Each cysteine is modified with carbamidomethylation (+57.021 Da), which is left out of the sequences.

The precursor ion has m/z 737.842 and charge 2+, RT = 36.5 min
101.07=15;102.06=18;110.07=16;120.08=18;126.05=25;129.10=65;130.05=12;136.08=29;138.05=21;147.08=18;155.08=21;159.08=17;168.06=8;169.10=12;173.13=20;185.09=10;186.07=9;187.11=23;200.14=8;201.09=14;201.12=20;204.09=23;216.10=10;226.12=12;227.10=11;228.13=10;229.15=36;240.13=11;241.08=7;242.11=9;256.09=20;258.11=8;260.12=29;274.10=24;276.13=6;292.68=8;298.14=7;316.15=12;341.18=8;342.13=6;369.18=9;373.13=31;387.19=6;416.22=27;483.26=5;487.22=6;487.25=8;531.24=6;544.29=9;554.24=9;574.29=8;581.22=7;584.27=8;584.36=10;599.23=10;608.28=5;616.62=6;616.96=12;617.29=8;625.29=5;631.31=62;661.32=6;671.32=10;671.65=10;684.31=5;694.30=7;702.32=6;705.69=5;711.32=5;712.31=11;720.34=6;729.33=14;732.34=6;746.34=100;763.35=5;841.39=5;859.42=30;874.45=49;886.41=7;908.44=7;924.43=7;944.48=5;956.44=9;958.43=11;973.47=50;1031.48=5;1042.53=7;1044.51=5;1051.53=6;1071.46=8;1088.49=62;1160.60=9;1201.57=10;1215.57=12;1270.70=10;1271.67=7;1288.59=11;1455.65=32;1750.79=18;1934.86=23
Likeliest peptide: GESLDNLDSQRPGS - 99%
Modified residues: none
Chemical formula: C58H95N19O26
Calculated mass: 1473.6696 Da
Matched intensity: 36%
Cleavages seen: 9 of 13
Protein match: LIM domain only 7 (Lmo7, A0AAQ4VMW3)
Position in protein: 1545-1558
Species: Mus musculus
Observed mass: 1473.669 Da
Ions assigned: 102.06: immonium E; 159.08: a2; 242.11: y3-H2O; 256.09: b3-H2O; 260.12: y3; 274.10: b3; 298.14: int(SLD-H2O); 316.15: int(SLD); 369.18: b4-H2O; 387.19: b4; 416.22: y4; 487.22: int(DSQR); 544.29: y5; 599.23: b6-NH3; 608.28: b11 2+; 631.31: y6; 712.31: b7-NH3; 746.34: y7; 859.42: y8; 956.44: y9-NH3; 973.47: y9; 1071.46: y10-NH3; 1088.49: y10; 1201.57: y11

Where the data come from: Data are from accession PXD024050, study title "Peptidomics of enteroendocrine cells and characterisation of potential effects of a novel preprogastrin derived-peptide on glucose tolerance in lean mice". The sample analysed here came from Mus musculus. Take into account that no protease digestion was applied to these peptides. Data acquired on Q Exactive.